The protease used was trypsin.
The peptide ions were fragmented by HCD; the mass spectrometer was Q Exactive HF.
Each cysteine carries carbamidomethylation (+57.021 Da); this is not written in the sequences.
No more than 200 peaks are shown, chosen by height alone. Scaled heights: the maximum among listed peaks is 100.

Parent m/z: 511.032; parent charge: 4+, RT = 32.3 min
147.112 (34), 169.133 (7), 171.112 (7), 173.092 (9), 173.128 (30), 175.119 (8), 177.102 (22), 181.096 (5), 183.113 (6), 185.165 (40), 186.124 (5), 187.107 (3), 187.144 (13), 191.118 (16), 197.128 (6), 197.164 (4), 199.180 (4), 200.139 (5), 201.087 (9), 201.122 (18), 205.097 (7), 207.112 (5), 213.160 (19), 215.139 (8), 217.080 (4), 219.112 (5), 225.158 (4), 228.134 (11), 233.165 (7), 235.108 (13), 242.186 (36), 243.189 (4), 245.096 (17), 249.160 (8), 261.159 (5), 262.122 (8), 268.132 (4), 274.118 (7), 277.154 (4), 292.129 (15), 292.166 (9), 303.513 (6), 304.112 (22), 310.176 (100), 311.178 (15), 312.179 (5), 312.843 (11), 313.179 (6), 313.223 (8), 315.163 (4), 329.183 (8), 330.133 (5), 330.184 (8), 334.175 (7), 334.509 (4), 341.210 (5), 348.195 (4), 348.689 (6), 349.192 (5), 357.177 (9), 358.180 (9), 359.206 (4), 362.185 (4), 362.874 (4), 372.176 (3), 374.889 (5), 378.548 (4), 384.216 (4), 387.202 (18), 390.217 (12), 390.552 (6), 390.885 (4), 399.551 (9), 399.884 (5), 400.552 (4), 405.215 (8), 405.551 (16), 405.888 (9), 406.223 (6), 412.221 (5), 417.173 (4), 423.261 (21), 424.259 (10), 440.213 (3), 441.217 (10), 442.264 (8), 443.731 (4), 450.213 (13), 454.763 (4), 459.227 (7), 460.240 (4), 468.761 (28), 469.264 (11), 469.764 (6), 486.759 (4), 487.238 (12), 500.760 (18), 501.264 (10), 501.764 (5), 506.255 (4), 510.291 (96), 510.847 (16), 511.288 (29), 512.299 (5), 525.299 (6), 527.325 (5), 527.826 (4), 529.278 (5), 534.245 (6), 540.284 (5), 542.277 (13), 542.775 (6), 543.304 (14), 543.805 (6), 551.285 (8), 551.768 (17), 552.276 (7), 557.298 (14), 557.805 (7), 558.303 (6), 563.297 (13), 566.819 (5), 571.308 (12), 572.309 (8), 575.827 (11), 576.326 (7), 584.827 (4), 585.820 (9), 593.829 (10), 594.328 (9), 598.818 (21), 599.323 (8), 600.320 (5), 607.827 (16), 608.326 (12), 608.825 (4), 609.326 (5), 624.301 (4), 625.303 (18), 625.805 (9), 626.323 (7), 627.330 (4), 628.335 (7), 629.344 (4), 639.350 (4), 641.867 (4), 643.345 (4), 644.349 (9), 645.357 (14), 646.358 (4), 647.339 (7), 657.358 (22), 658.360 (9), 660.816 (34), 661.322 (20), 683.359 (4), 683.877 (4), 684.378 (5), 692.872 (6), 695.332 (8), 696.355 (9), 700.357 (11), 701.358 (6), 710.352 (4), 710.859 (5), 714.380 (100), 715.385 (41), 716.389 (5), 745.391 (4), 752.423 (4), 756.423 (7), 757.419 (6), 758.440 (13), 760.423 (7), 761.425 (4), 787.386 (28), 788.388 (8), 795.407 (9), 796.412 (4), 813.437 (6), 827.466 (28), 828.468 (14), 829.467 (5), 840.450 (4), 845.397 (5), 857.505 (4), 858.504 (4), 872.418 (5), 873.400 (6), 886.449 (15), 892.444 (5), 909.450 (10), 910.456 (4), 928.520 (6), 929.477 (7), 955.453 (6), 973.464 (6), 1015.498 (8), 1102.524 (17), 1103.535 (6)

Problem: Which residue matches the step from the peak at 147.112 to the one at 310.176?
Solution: The gap equals 163.064 and corresponds to tyrosine (Y), which has a residue mass of 163.063.

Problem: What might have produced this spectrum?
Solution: LKAEEGKPM[+15.9949]LTIGFSIYK (confidence 0.99)

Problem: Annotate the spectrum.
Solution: 714.38 y6, 310.18 y2, 715.39 y6 13C, 242.19 b2, 147.11 y1, 827.47 y7, 657.36 y5, 598.82 b11-H2O 2+, 423.26 y3, 500.76 b9 2+, 607.83 b11 2+, 405.55 b11 3+, 292.13 internal GFS, 311.18 y2 13C, 557.30 b10 2+, 828.47 y7 13C, 571.31 b5, 608.33 b11 2+ 13C, 501.26 b9 2+ 13C, 292.17 y2-H2O, 585.82 y10-H2O 2+, 405.89 b11 3+ 13C, 658.36 y5 13C, 358.18 internal PM[+15.9949]L, 329.18 y5 2+, 405.22 internal IGFS, 313.22 b3, 599.32 b11-H2O 2+ 13C, 572.31 internal PM[+15.9949]LTI, 442.26 b4, 274.12 internal GFS-H2O, 628.34 b6, 334.18 b9 3+, 756.42 b7, 557.81 b10 2+ 13C, 459.23 internal PM[+15.9949]LT, 928.52 y8, 558.30 b10 2+ 13C2, 348.69 y6-H2O 2+, 406.22 b11 3+ 13C2, 692.87 b13 2+, 716.39 y6 13C2, 829.47 y7 13C2, 501.76 b9 2+ 13C2, 312.18 y2 13C2, 412.22 internal EGKP, 540.28 b15 3+, 609.33 b11 2+ 13C3, 684.38 b13-H2O 2+ 13C, 243.19 b2 13C, 225.16 b2-NH3, 639.35 y5-H2O, 315.16 internal EGK, 277.15 b5-H2O 2+, 334.51 b9 3+ 13C, 683.88 b13-H2O 2+, 643.35 y11 2+, 608.83 b11 2+ 13C2

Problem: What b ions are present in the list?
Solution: b2, b3, b4, b5, b6, b7, b9, b10, b11, b13 and b15.

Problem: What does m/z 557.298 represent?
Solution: The ion b10 2+ accounts for m/z 557.298: the first 10 residues (LKAEEGKPML), charge 2+.